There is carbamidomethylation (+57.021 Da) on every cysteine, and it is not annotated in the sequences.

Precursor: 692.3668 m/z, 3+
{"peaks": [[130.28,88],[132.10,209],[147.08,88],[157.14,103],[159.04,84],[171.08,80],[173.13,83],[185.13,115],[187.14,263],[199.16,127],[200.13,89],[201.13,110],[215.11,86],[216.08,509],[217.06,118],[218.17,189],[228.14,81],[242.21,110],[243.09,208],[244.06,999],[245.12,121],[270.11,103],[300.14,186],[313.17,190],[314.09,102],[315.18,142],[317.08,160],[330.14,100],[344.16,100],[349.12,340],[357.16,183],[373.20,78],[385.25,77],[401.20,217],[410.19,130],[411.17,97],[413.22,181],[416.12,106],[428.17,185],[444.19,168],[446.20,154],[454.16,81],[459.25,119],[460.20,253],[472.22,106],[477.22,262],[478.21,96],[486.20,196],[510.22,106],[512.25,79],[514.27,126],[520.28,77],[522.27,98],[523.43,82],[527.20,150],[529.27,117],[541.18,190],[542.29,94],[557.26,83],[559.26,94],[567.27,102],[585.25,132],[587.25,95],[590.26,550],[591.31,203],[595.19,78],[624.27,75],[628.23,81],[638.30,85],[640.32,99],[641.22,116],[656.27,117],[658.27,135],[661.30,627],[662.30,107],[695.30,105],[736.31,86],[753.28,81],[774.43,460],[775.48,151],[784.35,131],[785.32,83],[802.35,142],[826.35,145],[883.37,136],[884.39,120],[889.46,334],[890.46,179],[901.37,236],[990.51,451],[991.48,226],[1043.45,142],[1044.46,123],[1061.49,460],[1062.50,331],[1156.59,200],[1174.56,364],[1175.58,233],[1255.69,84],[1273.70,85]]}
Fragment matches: y1 +K (147.08), y2 +A (218.17), y3 +M (349.12), y4 +Q (477.22), y5 +L (590.26), y6 +A (661.30), y7 +L (774.43), y8 +D (889.46), y9 +T (990.51), y10 +A (1061.49), y11 +L (1174.56), y12 +V (1273.70), b2 +GW (244.06), b3 +L (357.16), b4 +E (486.20), b5 +T (587.25), b7 +SQ (802.35), b8 +V (901.37), y4-17 (460.20), b6-18 (656.27), b7-18 (784.35), b8-18 (883.37), a2 (216.08), a5 (559.26), imm(W) (159.04), y4 13C (478.21), y5 13C (591.31), y6 13C (662.30), y7 13C (775.48), y8 13C (890.46), y9 13C (991.48), y10 13C (1062.50), y11 13C (1175.58)
Sequences that fit:
#1 GWLETSQVLATDLALQMAK | confident, 99%
PTMs: none
Chemical formula: C92H151N23O29S
Monoisotopic mass: 2074.0769 Da
Intensity explained: 53%
Cleavages seen: 16 of 18
Source protein: 1-(5-phosphoribosyl)-5-[(5-phosphoribosylamino)methylideneamino] imidazole-4-carboxamide isomerase (hisA, Q10Y87)
Position in protein: 139-157

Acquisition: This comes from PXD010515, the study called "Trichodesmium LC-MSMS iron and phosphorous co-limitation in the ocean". This one is from Trichodesmium erythraeum IMS101. The digest was prepared with trypsin. Acquisition was done on Orbitrap Fusion. The fragment scans are low resolution (about ±0.5 m/z).